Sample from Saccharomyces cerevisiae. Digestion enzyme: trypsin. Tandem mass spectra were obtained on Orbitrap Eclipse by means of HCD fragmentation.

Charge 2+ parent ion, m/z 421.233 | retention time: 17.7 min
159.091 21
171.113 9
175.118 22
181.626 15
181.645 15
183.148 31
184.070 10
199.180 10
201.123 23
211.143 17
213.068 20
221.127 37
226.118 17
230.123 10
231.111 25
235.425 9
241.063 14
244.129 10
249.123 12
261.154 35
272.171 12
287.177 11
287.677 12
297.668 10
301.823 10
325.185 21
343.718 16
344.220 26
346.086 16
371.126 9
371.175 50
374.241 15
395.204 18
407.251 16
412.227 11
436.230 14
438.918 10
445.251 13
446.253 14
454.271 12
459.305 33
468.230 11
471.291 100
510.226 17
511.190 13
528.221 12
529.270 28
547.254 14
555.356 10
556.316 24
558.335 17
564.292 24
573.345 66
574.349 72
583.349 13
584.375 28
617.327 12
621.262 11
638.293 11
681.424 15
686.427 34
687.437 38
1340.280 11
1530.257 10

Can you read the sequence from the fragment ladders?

Precursor at m/z 421.233 and 2+, hence neutral mass 840.451 Da.

The y series is read from the C-terminus and starts from water plus a proton (19.018):
y2 261.154: +242.136 = perhaps E + L/I, or K + N (order unknown)
y3 374.241: +113.087 = L/I
y4 471.291: +97.050 = P
y5 584.375: +113.084 = L/I
y6 681.424: +97.049 = P
Subtracting the last y ion from MH+: 160.03 = C(+57.02)

b series, N-terminal end first, starting from the mass of a proton (1.007):
b ion 371.175: +370.168 = a stretch that the mass alone does not identify
b ion 468.230: +97.055 = P
Delta (MH+ - H2O - last b): 355.22 = a stretch that the mass alone does not identify

Partial sequence: C[+57.0215]PLPL<242.136>. Any L could be I.

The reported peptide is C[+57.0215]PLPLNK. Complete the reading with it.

242.136: NK, 242.138 by calculation
Its calculated mass is 840.453 Da, and the precursor gives 840.451.

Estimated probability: 0.99
Identified fragments:
244.129	y2-NH3
261.154	y2
325.185	int(PLN)
371.175	b3
374.241	y3
412.227	prec-H2O++
454.271	y4-NH3
468.230	b4
471.291	y4
584.375	y5
681.424	y6